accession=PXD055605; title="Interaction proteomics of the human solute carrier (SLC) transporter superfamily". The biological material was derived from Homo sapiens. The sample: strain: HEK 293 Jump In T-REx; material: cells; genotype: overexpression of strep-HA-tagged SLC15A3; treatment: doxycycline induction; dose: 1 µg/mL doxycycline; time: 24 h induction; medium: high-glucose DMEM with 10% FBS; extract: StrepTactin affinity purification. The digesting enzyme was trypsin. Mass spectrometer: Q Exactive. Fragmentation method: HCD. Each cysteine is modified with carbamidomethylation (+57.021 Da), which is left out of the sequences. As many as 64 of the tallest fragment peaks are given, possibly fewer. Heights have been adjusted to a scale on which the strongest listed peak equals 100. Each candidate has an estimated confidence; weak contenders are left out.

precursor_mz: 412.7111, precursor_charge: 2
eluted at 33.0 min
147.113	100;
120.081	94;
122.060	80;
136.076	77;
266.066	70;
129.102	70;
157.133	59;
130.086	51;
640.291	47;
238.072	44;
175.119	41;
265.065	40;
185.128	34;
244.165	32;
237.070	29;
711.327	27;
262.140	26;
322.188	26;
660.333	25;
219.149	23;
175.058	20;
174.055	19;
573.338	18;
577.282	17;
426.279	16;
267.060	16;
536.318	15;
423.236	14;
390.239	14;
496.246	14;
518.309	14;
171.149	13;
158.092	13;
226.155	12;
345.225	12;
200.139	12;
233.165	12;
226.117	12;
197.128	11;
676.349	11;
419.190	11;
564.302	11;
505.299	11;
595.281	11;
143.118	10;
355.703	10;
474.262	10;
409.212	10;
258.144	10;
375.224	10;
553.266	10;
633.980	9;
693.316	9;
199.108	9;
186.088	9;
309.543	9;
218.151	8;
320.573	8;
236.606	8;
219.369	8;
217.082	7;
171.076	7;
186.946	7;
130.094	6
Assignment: LASGSFDK
Est. probability: 99%
Mods: none
Chemical formula: C36H57N9O13
Calculated mass: 823.4076 Da
Mass error: +0.1 ppm
Bond coverage: 7 of 7
Explained peaks:
120.081 → imm(F)
129.102 → y1-H2O+
130.086 → y1-NH3+
147.113 → y1+
157.133 → a2+
185.128 → b2+
244.165 → a3+
262.140 → y2+
409.212 → y3+
496.246 → y4+
553.266 → y5+
640.291 → y6+
693.316 → y7-H2O+
711.327 → y7+